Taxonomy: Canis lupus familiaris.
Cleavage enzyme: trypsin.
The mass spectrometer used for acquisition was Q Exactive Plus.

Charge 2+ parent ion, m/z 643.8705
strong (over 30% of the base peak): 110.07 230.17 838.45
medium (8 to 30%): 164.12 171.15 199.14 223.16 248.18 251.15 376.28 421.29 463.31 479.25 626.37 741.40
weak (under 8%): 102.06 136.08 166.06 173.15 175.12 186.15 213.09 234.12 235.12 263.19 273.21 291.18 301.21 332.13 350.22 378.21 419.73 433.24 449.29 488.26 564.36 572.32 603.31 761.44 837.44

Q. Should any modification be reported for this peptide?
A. Yes, it bears a TMT 6/10/11-plex tag on K9.

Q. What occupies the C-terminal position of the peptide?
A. The residue is lysine (K).

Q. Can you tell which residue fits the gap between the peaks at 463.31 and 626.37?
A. Delta = 163.06; match: tyrosine (Y) (residue mass 163.06).

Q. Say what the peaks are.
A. 110.07 [imm. H], 136.08 [imm. Y], 171.15 [a2], 199.14 [b2], 213.09 [int. PD], 223.16 [int. LH-CO], 230.17 [tag ion], 235.12 [int. HP], 251.15 [int. LH], 350.22 [int. VLH], 376.28 [y1], 419.73 [y5++], 421.29 [a4], 449.29 [b4], 463.31 [y2], 479.25 [y6-H2O++], 488.26 [y6++], 626.37 [y3], 741.40 [y4], 838.45 [y5]

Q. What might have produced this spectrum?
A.
  VVLHPDYSK[TMT6plex] - 0.99

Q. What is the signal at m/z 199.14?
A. m/z 199.14 is assigned as b2, that is, the first 2 residues (VV), charge 1+.

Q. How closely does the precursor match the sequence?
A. Against the calculated m/z of 643.8689, the error is +2.4 ppm.

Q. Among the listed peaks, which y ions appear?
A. y1, y2, y3, y4, y5 and y6.

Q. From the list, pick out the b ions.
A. b2 and b4.